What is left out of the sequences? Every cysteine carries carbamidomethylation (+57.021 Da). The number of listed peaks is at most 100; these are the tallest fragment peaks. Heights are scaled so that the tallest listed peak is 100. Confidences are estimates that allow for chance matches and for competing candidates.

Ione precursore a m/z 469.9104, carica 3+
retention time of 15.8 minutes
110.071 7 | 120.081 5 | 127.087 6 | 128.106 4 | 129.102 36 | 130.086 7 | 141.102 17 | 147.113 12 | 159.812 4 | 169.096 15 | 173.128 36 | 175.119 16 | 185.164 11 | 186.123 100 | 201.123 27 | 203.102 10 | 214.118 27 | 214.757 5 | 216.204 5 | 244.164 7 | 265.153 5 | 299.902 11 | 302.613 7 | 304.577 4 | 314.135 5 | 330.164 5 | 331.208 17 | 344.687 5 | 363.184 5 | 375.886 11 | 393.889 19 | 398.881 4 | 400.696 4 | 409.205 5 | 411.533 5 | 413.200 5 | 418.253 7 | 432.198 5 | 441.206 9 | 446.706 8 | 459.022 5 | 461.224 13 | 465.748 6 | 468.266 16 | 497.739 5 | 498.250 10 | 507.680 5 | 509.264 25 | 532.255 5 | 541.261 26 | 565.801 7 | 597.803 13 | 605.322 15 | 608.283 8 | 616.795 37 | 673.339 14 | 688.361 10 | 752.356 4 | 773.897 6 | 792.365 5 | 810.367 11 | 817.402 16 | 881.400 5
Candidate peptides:
#1 NVISIEM[+15.9949]HHGVR | 99%
Chemical formula: C59H98N20O18S | Theoretical neutral mass: 1406.7089 Da | Precursor mass error: +0.4 ppm | Matched intensity: 45% | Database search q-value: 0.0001 | Protein match: Large ribosomal subunit protein uL6 alpha-beta domain-containing protein (ASPBRDRAFT_41871, A0A1L9UQW2) | Location: 51-62 | Taxon: Aspergillus brasiliensis
What each peak is:
mz,ion
186.12,a2+
214.12,b2+
541.26,y9++
509.26,y9-CH4SO++
331.21,y3+
817.40,y7-CH4SO+
175.12,y1+
468.27,y4+
605.32,y5+
597.80,y10++
688.36,y6-CH4SO+
441.21,y7++
565.80,y10-CH4SO++
110.07,imm(H)
465.75,y8-CH4SO++
330.16,int. SIE
409.21,y7-CH4SO++
532.26,y9-H2O++
881.40,y7+
497.74,y8++
432.20,y7-H2O++
752.36,y6+

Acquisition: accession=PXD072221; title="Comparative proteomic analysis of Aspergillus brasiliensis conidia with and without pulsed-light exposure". Sample origin: Aspergillus brasiliensis CBS 101740. Recorded for this sample: strain: CBS 101740; material: conidia; treatment: pulsed light; dose: 1.24 J/cm2. Proteolysis was carried out with trypsin. Acquired on Q Exactive HF.